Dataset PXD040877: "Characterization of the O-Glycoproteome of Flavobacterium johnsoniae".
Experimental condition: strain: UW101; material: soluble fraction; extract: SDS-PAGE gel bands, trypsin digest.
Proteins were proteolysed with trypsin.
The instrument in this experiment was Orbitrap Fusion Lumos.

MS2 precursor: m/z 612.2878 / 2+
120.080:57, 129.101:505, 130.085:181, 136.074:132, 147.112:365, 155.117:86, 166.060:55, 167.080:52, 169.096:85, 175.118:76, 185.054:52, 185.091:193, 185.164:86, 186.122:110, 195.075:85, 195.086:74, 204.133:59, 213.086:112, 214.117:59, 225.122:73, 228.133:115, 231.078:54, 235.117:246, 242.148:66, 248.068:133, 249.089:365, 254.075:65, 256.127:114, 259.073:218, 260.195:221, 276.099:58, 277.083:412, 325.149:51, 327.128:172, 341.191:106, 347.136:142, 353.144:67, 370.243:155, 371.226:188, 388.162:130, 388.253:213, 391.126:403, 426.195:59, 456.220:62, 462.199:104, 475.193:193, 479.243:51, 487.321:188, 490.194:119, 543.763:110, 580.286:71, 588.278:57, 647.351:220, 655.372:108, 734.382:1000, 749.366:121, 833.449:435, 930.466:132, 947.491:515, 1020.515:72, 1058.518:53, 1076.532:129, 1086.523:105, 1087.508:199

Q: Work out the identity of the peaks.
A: 129.10 = y1-H2O | 130.09 = y1-NH3 | 147.11 = y1 | 186.12 = internal-NV-CO | 213.09 = b2-CH4SO | 214.12 = internal-NV | 228.13 = internal-VQ | 242.15 = internal-QI | 248.07 = internal-SC(+57.02) | 249.09 = a2 | 259.07 = b2-H2O | 260.20 = y2 | 277.08 = b2 | 327.13 = b3-CH4SO | 347.14 = internal-VSC(+57.02) | 370.24 = y3-H2O | 371.23 = y3-NH3 | 388.16 = internal-C(+57.02)VQ | 388.25 = y3 | 391.13 = b3 | 426.20 = b4-CH4SO | 462.20 = a4 | 475.19 = internal-SC(+57.02)VQ | 487.32 = y4 | 490.19 = b4 | 580.29 = precursor-CH4SO++ | 647.35 = y5 | 734.38 = y6 | 833.45 = y7 | 930.47 = y8-NH3 | 947.49 = y8 | 1058.52 = y9-H2O | 1076.53 = y9

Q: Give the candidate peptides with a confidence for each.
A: M(+15.99)ENVSC(+57.02)VQIK
Confidence: very high
Close rivals: none